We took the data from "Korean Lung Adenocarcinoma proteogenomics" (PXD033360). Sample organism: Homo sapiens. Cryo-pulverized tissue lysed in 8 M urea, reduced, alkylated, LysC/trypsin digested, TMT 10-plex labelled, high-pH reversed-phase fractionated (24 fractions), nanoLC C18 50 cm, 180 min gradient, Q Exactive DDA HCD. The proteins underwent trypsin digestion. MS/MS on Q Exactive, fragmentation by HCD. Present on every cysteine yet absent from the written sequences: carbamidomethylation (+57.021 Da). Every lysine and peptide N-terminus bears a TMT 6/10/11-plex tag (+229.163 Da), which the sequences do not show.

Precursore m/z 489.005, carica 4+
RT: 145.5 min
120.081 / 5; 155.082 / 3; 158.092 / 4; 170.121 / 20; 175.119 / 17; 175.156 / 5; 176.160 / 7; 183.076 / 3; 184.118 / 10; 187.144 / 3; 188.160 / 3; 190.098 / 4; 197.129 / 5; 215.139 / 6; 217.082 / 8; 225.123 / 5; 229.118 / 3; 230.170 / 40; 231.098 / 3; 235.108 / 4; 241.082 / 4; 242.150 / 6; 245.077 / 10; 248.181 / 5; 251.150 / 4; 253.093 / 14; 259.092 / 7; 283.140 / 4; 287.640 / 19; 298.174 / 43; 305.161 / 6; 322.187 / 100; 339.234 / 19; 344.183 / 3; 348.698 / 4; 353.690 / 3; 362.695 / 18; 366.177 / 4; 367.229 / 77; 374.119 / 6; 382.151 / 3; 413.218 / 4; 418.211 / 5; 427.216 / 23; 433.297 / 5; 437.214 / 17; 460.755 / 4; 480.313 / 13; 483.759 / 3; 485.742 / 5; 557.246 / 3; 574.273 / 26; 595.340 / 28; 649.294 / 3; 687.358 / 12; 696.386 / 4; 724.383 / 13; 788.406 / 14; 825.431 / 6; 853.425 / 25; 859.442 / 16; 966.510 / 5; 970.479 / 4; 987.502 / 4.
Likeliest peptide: HLDEELQATLHDFR (confident, 99%)
PTMs: only the fixed ones | Matched intensity: 89% | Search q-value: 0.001 | Specificity: one end was not made by the enzyme | Order not fixed by the main ion series: none
Explained peaks: 175.119 [y1] | 322.187 [y2] | 437.214 [y3] | 574.273 [y4] | 287.640 [y4++] | 687.358 [y5] | 344.183 [y5++] | 788.406 [y6] | 859.442 [y7] | 987.502 [y8] | 367.229 [b1] | 184.118 [b1++] | 480.313 [b2] | 595.340 [b3] | 298.174 [b3++] | 724.383 [b4] | 362.695 [b4++] | 853.425 [b5] | 427.216 [b5++] | 966.510 [b6] | 483.759 [b6++] | 158.092 [y1-NH3] | 305.161 [y2-NH3] | 557.246 [y4-NH3] | 970.479 [y8-NH3] | 485.742 [y8-NH3++] | 353.690 [b4-H2O++] | 418.211 [b5-H2O++] | 339.234 [a1] | 696.386 [a4] | 825.431 [a5] | 187.144 [internal-TL-CO] | 197.129 [internal-TL-H2O] | 215.139 [internal-TL] | 217.082 [internal-DE-CO] | 229.118 [internal-LD] | 231.098 [internal-EE-CO] | 241.082 [internal-EE-H2O] | 242.150 [internal-LQ] | 245.077 [internal-DE] | 251.150 [internal-LH] | 253.093 [internal-HD] | 259.092 [internal-EE] | 366.177 [internal-LHD] | 374.119 [internal-DEE] | 120.081 [F immonium] | 230.170 [intact tag]